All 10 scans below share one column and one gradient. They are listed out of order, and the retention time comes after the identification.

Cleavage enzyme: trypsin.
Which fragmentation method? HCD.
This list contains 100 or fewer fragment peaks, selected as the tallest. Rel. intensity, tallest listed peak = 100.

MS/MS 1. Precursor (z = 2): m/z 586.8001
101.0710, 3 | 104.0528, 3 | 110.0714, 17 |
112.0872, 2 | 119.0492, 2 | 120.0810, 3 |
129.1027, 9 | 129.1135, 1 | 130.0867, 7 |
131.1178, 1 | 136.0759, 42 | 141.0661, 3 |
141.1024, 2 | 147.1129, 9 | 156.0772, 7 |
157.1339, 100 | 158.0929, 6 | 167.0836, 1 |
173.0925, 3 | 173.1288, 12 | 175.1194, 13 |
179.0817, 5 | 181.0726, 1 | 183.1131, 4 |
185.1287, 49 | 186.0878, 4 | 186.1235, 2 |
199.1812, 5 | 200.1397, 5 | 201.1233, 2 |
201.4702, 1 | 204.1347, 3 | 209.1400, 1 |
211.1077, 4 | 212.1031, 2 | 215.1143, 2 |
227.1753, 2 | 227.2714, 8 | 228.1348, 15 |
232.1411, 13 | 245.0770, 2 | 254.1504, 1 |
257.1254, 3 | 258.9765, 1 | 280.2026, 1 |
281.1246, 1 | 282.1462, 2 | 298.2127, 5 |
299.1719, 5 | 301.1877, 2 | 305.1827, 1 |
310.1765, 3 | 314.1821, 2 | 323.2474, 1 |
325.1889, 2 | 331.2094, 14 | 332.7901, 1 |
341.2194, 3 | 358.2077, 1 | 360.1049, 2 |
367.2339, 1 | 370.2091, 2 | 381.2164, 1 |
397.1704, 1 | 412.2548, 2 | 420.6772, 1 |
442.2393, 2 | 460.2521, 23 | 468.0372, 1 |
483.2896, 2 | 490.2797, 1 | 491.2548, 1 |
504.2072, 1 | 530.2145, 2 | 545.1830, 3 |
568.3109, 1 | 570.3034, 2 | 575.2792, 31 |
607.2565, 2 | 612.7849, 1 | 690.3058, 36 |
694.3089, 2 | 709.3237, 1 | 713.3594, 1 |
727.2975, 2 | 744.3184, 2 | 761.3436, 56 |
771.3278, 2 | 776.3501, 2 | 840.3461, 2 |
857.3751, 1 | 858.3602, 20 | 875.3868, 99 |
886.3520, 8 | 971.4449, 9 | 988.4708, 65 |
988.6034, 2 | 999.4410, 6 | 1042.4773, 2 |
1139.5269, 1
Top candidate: AIINADDEVGR, probability 99%
Identified fragments: 112.0872 Imm-R-NH3 | 129.1135 Imm-R | 157.1339 a2 | 158.0929 y1-NH3 | 175.1194 y1 | 185.1287 b2 | 186.0878 int NA | 199.1812 int II-CO | 200.1397 int IN-CO | 215.1143 y2-NH3 | 227.1753 int II | 228.1348 int IN | 232.1411 y2 | 245.0770 int DE | 280.2026 b3-H2O | 298.2127 b3 | 299.1719 int INA | 314.1821 y3-NH3 | 331.2094 y3 | 341.2194 int IIN | 360.1049 int DDE | 412.2548 b4 | 442.2393 y4-H2O | 460.2521 y4 | 483.2896 b5 | 575.2792 y5 | 690.3058 y6 | 744.3184 y7-NH3 | 761.3436 y7 | 857.3751 y8-H2O | 858.3602 y8-NH3 | 875.3868 y8 | 971.4449 y9-NH3 | 988.4708 y9
Recorded at 22.3 min

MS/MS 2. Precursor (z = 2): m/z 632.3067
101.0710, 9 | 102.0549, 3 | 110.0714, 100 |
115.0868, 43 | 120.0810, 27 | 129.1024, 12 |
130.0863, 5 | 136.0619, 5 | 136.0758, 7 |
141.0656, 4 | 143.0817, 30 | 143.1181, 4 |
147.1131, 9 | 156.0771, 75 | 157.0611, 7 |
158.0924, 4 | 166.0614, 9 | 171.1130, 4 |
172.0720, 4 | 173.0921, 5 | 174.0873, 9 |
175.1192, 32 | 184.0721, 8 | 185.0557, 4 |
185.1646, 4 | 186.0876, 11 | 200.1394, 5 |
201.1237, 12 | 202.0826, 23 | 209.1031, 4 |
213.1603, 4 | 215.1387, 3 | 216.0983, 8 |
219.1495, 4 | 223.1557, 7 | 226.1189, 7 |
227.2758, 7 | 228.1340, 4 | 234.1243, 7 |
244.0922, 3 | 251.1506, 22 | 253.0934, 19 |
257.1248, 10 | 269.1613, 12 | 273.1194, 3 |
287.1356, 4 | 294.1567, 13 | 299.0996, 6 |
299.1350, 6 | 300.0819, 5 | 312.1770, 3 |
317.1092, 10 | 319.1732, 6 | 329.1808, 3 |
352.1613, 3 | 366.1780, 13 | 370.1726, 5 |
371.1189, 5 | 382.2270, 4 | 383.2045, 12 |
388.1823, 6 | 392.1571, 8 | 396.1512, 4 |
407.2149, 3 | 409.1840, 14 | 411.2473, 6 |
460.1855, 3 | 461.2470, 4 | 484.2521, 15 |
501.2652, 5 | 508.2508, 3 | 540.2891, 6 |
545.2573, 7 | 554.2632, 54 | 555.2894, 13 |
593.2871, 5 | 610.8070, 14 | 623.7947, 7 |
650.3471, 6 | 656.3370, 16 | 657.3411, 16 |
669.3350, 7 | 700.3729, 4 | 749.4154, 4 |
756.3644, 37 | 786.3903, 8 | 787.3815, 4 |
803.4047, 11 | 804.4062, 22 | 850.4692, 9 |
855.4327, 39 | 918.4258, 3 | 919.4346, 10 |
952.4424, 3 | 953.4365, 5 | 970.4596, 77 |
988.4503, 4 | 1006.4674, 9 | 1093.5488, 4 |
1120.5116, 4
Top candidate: [+43.0058]-LHDVSEEVHR, probability 85%; alternatively none of these, probability 15%
Identified fragments: 102.0549 Imm-E | 110.0714 Imm-H | 129.1024 a1 | 158.0924 y1-NH3 | 175.1192 y1 | 294.1567 b2 | 312.1770 y2 | 352.1613 int HDV | 366.1780 int EVH | 370.1726 y6-NH3++ | 409.1840 b3 | 411.2473 y3 | 508.2508 b4 | 540.2891 y4 | 545.2573 b9++ | 554.2632 y9++ | 623.7947 parent-NH3++ | 669.3350 y5 | 756.3644 y6 | 855.4327 y7 | 952.4424 b8 | 953.4365 y8-NH3 | 970.4596 y8
Recorded at 18.9 min

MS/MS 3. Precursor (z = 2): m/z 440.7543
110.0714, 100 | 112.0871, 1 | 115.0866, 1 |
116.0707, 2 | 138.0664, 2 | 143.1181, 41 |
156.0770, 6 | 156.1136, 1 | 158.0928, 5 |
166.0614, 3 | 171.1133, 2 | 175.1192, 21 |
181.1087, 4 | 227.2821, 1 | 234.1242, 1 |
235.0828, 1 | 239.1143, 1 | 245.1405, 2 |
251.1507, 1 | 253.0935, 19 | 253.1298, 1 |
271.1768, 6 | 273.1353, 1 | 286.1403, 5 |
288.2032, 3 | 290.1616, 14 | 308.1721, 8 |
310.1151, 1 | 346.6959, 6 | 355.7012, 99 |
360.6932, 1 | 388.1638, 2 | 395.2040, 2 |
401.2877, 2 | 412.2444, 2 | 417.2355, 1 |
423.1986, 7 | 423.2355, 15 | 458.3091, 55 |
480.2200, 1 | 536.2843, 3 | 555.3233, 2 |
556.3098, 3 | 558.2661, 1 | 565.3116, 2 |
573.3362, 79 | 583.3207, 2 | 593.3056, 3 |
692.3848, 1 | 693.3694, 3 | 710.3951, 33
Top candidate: GIHDGLLR, probability 99%
Identified fragments: 110.0714 Imm-H | 112.0871 Imm-R-NH3 | 143.1181 a2 | 158.0928 y1-NH3 | 171.1133 b2 | 175.1192 y1 | 251.1507 int IH | 253.0935 int HD | 271.1768 y2-NH3 | 286.1403 int DGL | 288.2032 y2 | 290.1616 b3-H2O | 308.1721 b3 | 310.1151 int HDG | 346.6959 y6-H2O++ | 355.7012 y6++ | 395.2040 a4 | 401.2877 y3 | 412.2444 y7++ | 423.1986 b4 | 458.3091 y4 | 480.2200 b5 | 555.3233 y5-H2O | 556.3098 y5-NH3 | 565.3116 a6 | 573.3362 y5 | 593.3056 b6 | 692.3848 y6-H2O | 693.3694 y6-NH3 | 710.3951 y6
Recorded at 24.2 min

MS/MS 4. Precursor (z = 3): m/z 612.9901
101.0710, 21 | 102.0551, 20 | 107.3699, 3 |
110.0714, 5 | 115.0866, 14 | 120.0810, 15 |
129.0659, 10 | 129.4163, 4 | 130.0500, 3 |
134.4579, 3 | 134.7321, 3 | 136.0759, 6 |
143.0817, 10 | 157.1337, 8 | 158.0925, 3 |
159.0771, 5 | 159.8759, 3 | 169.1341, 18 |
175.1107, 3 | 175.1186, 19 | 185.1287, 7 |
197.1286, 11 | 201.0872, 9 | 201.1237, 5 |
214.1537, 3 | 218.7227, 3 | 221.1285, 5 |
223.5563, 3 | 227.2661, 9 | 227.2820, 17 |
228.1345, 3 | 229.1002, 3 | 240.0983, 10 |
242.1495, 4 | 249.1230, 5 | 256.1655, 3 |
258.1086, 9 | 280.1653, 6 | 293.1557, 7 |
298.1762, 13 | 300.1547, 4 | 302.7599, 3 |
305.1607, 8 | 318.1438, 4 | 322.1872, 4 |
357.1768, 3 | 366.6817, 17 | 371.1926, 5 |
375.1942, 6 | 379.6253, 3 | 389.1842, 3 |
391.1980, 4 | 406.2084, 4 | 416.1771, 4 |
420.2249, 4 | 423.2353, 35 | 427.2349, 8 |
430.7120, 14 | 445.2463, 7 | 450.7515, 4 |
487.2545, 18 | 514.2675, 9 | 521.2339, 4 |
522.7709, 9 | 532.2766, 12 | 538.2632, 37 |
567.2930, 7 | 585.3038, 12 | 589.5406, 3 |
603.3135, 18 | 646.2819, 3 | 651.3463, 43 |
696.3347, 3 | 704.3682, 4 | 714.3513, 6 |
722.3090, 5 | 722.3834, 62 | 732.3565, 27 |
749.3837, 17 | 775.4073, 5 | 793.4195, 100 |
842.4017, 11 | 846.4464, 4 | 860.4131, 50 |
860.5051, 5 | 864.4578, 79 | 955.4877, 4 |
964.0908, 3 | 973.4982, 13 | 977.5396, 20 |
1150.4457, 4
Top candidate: PVTFSAEQLAAALDTFR, probability 99%
Identified fragments: 101.0710 Imm-Q | 102.0551 Imm-E | 115.0866 int AA-CO | 120.0810 Imm-F | 143.0817 int AA | 157.1337 int LA-CO | 158.0925 y1-NH3 | 159.0771 int SA | 169.1341 a2 | 175.1186 y1 | 185.1287 int LA | 197.1286 b2 | 201.0872 int AE | 201.1237 int VT | 214.1537 int QL-CO | 221.1285 int TF-CO | 240.0983 int EQ-H2O | 242.1495 int QL | 249.1230 int TF | 256.1655 int LAA | 258.1086 int EQ | 280.1653 b3-H2O | 298.1762 b3 | 300.1547 int ALD | 305.1607 y2-NH3 | 322.1872 y2 | 371.1926 int EQL | 406.2084 y3-NH3 | 416.1771 int SAEQ | 423.2353 y3 | 427.2349 b4-H2O | 445.2463 b4 | 514.2675 b5-H2O | 521.2339 y4-NH3 | 532.2766 b5 | 538.2632 y4 | 585.3038 b6-H2O | 603.3135 b6 | 651.3463 y5 | 704.3682 y6-H2O | 714.3513 b7-H2O | 722.3834 y6 | 732.3565 b7 | 775.4073 y7-H2O | 793.4195 y7 | 842.4017 b8-H2O | 846.4464 y8-H2O | 860.4131 b8 | 864.4578 y8 | 955.4877 b9-H2O | 973.4982 b9 | 977.5396 y9
Recorded at 78.4 min

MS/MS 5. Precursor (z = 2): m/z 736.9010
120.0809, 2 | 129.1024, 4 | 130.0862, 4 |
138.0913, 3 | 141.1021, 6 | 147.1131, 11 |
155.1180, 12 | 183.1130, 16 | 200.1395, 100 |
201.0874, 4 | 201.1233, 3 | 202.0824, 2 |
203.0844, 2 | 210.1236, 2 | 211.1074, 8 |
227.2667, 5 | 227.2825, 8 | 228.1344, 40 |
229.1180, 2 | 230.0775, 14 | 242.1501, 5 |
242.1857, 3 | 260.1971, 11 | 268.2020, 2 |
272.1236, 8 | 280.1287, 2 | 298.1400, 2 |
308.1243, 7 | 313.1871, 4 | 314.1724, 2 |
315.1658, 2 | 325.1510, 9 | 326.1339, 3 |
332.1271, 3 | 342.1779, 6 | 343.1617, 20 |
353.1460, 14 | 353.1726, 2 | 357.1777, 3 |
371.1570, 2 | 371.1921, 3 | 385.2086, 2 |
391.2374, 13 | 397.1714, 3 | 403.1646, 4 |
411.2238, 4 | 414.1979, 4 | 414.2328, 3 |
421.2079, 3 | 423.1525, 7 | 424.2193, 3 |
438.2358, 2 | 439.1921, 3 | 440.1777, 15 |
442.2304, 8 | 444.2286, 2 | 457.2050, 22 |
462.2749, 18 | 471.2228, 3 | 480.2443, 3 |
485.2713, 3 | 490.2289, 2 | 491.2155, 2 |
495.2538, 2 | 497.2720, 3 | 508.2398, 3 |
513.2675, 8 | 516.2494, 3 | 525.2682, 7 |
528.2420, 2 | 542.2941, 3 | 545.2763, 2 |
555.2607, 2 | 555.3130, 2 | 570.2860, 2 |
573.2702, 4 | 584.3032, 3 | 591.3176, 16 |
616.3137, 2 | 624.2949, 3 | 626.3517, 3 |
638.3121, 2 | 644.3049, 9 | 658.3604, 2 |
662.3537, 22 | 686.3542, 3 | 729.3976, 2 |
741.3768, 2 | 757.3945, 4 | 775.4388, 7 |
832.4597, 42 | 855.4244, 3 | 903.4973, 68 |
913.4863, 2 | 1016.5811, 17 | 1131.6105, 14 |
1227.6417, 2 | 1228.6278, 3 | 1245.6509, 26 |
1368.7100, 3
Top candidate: NLNDIAGLAEAMLK, probability 90%
Identified fragments: 129.1024 y1-H2O | 130.0862 y1-NH3 | 147.1131 y1 | 200.1395 a2 | 201.0874 int AE | 201.1233 int DI-CO | 202.0824 int ND-CO | 203.0844 int AM | 210.1236 b2-H2O | 211.1074 b2-NH3 | 228.1344 b2 | 229.1180 int DI | 230.0775 int ND | 242.1501 int IAG | 242.1857 y2-H2O | 260.1971 y2 | 272.1236 int AEA | 313.1871 int AGLA | 314.1724 int LAE | 325.1510 b3-NH3 | 332.1271 int EAM | 342.1779 b3 | 343.1617 int LND | 357.1777 int DIAG | 371.1921 int GLAE | 385.2086 int LAEA | 391.2374 y3 | 403.1646 int AEAM | 414.1979 int NDIA | 439.1921 b4-H2O | 440.1777 b4-NH3 | 457.2050 b4 | 462.2749 y4 | 542.2941 a5 | 570.2860 b5 | 591.3176 y5 | 624.2949 b6-NH3 | 662.3537 y6 | 775.4388 y7 | 832.4597 y8 | 903.4973 y9 | 1016.5811 y10 | 1131.6105 y11 | 1227.6417 y12-H2O | 1228.6278 y12-NH3 | 1245.6509 y12
Recorded at 77.7 min

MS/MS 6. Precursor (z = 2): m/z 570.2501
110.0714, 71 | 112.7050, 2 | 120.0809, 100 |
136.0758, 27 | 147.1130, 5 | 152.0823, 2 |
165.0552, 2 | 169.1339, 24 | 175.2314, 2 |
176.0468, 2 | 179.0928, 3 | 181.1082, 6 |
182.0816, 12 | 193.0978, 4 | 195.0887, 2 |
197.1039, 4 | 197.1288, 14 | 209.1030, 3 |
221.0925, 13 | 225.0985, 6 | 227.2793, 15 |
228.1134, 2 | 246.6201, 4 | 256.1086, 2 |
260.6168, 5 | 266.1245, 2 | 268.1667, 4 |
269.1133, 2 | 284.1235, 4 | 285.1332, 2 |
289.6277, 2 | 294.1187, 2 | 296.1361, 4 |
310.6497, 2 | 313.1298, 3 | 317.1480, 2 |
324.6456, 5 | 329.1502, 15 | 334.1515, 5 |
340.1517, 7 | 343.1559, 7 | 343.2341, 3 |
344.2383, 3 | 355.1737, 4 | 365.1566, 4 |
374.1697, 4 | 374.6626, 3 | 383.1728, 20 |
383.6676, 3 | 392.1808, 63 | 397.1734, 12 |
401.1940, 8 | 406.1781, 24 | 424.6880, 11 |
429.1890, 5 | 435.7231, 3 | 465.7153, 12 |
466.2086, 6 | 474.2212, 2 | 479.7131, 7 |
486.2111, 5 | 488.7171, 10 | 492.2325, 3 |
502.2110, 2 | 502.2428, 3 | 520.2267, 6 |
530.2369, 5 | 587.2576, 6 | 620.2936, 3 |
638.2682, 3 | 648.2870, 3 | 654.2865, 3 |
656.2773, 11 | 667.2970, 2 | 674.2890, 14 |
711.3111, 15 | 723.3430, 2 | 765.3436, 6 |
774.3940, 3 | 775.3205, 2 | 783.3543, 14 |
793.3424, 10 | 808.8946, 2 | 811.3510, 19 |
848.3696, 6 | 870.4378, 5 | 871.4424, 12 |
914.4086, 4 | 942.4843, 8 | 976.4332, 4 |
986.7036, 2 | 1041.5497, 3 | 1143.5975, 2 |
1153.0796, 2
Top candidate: YGAHGTSHFY, probability 99%
Identified fragments: 110.0714 Imm-H | 120.0809 Imm-F | 136.0758 Imm-Y | 181.1082 int AH-CO | 182.0816 y1 | 193.0978 a2 | 195.0887 int HG | 197.1039 int SH-CO | 209.1030 int AH | 221.0925 b2 | 225.0985 int SH | 266.1245 int GAH | 285.1332 int HF | 296.1361 int HGT | 329.1502 y2 | 397.1734 b8-H2O++ | 401.1940 a4 | 406.1781 b8++ | 424.6880 y7++ | 429.1890 b4 | 466.2086 y3 | 479.7131 b9++ | 486.2111 b5 | 488.7171 y9++ | 587.2576 b6 | 654.2865 y5 | 656.2773 b7-H2O | 674.2890 b7 | 711.3111 y6 | 783.3543 a8 | 793.3424 b8-H2O | 811.3510 b8 | 848.3696 y7 | 976.4332 y9
Recorded at 13.2 min

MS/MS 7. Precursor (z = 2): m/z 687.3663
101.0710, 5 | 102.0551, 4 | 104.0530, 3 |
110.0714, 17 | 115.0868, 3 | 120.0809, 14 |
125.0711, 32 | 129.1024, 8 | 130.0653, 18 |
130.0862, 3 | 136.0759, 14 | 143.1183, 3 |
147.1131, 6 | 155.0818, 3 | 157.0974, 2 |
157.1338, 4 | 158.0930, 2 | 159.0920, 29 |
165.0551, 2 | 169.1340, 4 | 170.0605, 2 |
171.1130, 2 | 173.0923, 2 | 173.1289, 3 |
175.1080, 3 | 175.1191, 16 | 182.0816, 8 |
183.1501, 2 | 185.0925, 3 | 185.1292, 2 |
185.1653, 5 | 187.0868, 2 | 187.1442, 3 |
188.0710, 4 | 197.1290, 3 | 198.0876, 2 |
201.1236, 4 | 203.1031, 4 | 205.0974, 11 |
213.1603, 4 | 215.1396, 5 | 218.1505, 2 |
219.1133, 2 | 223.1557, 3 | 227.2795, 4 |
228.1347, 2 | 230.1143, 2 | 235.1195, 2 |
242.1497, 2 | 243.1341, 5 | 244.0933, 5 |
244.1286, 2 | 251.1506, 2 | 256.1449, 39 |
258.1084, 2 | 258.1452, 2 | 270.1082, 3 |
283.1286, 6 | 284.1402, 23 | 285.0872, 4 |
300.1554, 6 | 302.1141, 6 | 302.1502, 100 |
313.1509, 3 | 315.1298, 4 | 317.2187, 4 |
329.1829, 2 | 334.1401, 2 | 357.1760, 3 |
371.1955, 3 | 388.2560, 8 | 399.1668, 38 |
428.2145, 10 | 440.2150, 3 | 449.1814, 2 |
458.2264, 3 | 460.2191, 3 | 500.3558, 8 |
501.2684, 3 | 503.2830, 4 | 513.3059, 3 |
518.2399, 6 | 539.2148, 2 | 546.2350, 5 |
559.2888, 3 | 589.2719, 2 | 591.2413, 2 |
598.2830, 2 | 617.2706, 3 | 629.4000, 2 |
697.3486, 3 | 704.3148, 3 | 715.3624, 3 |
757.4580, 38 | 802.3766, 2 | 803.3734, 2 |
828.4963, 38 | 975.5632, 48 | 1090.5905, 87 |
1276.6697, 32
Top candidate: PWDFAAGELLVR, probability 99%
Identified fragments: 102.0551 Imm-E | 120.0809 Imm-F | 158.0930 y1-NH3 | 159.0920 Imm-W | 175.1191 y1 | 185.1653 int LV-CO | 213.1603 int LV | 215.1396 int EL-CO | 219.1133 int FA | 243.1341 int EL | 256.1449 a2 | 258.1084 int AGE | 284.1402 b2 | 300.1554 int GEL | 302.1141 int WD | 334.1401 int DFA | 371.1955 int AGEL | 399.1668 b3 | 449.1814 int WDF | 500.3558 y4 | 518.2399 a4 | 546.2350 b4 | 617.2706 b5 | 629.4000 y5 | 757.4580 y7 | 828.4963 y8 | 975.5632 y9 | 1090.5905 y10 | 1276.6697 y11
Recorded at 65.2 min

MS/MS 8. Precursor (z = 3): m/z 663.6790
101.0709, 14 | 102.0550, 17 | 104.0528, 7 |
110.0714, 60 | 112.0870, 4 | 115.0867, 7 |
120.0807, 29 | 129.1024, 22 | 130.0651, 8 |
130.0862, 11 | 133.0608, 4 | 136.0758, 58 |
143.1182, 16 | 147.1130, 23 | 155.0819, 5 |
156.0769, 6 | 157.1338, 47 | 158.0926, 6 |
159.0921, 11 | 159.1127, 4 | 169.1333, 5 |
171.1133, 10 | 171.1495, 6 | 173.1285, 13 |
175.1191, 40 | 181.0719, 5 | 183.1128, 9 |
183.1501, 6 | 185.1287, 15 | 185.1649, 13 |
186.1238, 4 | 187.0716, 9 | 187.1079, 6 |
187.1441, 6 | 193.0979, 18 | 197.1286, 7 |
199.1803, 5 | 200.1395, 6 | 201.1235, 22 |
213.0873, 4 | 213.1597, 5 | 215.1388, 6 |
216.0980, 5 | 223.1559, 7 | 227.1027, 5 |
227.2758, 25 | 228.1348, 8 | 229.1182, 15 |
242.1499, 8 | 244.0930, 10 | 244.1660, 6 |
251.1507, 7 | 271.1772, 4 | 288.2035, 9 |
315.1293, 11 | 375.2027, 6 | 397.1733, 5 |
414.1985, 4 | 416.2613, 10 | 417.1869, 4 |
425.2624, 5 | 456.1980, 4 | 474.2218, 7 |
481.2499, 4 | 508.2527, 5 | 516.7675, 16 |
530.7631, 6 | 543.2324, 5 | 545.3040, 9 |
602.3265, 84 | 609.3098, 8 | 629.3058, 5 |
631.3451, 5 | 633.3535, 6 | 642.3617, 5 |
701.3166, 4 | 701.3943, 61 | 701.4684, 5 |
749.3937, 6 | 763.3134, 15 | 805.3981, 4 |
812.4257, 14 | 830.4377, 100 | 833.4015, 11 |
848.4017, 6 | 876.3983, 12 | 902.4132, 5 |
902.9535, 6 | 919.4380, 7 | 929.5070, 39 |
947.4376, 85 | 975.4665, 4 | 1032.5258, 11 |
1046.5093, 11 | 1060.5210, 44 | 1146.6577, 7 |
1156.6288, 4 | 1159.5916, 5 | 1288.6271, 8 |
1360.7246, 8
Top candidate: ALGYSHGFNIVEVGEQIR, probability 99%
Identified fragments: 101.0709 Imm-Q | 102.0550 Imm-E | 110.0714 Imm-H | 112.0870 Imm-R-NH3 | 120.0807 Imm-F | 136.0758 Imm-Y | 143.1182 int LG-CO | 157.1338 a2 | 158.0926 y1-NH3 | 171.1133 int LG | 175.1191 y1 | 185.1287 b2 | 185.1649 int IV-CO | 187.0716 int GE | 200.1395 int NI-CO | 201.1235 int VE-CO | 213.1597 int IV | 228.1348 int NI | 229.1182 int VE | 242.1499 b3 | 271.1772 y2-NH3 | 288.2035 y2 | 315.1293 int GEQ | 375.2027 int FNI | 414.1985 int VGEQ | 416.2613 y3 | 456.1980 int HGFN | 474.2218 b9++ | 530.7631 b10++ | 545.3040 y4 | 602.3265 y5 | 629.3058 b6 | 701.3943 y6 | 749.3937 y13++ | 805.3981 a8 | 812.4257 y7-H2O | 830.4377 y7 | 833.4015 b8 | 902.9535 y16++ | 919.4380 a9 | 929.5070 y8 | 947.4376 b9 | 1032.5258 a10 | 1060.5210 b10 | 1156.6288 y10 | 1159.5916 b11 | 1288.6271 b12 | 1360.7246 y12
Recorded at 50.6 min

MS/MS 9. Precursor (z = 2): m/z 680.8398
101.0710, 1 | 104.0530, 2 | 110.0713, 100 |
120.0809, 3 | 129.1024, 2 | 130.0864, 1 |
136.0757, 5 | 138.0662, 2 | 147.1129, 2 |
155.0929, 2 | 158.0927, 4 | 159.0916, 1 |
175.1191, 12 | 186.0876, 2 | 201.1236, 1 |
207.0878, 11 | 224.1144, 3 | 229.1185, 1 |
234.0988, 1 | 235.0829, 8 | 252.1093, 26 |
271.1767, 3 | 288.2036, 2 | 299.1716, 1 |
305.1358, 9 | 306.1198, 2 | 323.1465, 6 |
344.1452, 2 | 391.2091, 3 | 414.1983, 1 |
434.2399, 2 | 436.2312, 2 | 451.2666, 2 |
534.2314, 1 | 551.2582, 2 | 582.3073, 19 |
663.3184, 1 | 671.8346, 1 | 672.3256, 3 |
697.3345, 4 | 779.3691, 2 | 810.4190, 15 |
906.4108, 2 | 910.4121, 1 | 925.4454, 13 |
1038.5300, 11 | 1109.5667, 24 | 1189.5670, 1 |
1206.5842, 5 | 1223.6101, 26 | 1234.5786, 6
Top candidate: HNALDLDMYLR, probability 99%
Identified fragments: 104.0530 Imm-M | 110.0713 Imm-H | 136.0757 Imm-Y | 158.0927 y1-NH3 | 175.1191 y1 | 186.0876 int NA | 201.1236 int LD-CO | 224.1144 a2 | 229.1185 int LD | 234.0988 b2-H2O | 235.0829 b2-NH3 | 252.1093 b2 | 271.1767 y2-NH3 | 288.2036 y2 | 299.1716 int NAL | 305.1358 b3-H2O | 306.1198 b3-NH3 | 323.1465 b3 | 344.1452 int DLD | 414.1983 int NALD | 434.2399 y3-NH3 | 436.2312 b4 | 451.2666 y3 | 534.2314 b5-NH3 | 551.2582 b5 | 582.3073 y4 | 671.8346 parent-H2O++ | 672.3256 parent-NH3++ | 697.3345 y5 | 779.3691 b7 | 810.4190 y6 | 910.4121 b8 | 925.4454 y7 | 1038.5300 y8 | 1109.5667 y9 | 1206.5842 y10-NH3 | 1223.6101 y10
Recorded at 46.2 min

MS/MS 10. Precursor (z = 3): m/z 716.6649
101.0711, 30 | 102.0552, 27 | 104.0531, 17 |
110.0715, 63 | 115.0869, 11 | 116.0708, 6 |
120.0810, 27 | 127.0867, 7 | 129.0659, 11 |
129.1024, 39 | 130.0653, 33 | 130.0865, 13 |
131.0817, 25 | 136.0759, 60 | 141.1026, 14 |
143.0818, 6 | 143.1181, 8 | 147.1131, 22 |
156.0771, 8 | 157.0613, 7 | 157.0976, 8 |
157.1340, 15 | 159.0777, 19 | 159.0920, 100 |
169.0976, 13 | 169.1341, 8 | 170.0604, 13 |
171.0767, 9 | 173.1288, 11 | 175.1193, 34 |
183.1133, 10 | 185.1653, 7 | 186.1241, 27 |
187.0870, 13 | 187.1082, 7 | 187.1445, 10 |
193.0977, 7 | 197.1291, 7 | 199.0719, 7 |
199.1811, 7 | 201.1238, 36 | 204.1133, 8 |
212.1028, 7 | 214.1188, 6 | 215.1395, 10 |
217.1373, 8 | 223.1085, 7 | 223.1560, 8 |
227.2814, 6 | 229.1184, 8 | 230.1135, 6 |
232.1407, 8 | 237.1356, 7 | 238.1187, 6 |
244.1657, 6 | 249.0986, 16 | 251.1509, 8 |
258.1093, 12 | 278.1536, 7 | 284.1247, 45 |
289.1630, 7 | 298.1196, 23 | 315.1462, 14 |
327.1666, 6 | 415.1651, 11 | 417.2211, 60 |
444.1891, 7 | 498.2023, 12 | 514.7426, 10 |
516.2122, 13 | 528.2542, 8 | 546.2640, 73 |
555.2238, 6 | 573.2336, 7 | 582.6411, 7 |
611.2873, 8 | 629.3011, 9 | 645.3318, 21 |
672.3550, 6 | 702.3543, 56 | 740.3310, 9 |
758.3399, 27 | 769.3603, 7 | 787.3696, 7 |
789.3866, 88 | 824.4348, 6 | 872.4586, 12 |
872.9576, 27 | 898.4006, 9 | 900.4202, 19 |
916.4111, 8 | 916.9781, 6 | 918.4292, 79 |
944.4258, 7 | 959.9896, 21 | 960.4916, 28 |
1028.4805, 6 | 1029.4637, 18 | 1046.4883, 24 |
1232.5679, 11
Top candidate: ASPADMTLEWQESGVEGANR, probability 99%
Identified fragments: 101.0711 Imm-Q | 102.0552 Imm-E | 104.0531 Imm-M | 129.0659 int GA | 129.1024 int GV-CO | 131.0817 a2 | 141.1026 int PA-CO | 157.0976 int GV | 159.0777 b2 | 159.0920 Imm-W | 169.0976 int PA | 175.1193 y1 | 187.1445 int TL-CO | 197.1291 int TL-H2O | 201.1238 int VE-CO | 215.1395 int TL | 229.1184 int VE | 230.1135 int QE-CO | 238.1187 b3-H2O | 258.1093 int QE | 284.1247 int PAD | 289.1630 y2 | 315.1462 int WQ | 327.1666 b4 | 415.1651 int PADM | 417.2211 y4 | 444.1891 int EWQ | 514.7426 y10-H2O++ | 516.2122 int PADMT | 528.2542 y5-H2O | 546.2640 y5 | 555.2238 b6-H2O | 573.2336 b6 | 629.3011 int PADMTL | 645.3318 y6 | 702.3543 y7 | 769.3603 b8-H2O | 787.3696 b8 | 789.3866 y8 | 898.4006 b9-H2O | 900.4202 y9-H2O | 916.4111 b9 | 918.4292 y9 | 1028.4805 y10-H2O | 1029.4637 y10-NH3 | 1046.4883 y10 | 1232.5679 y11
Recorded at 48.6 min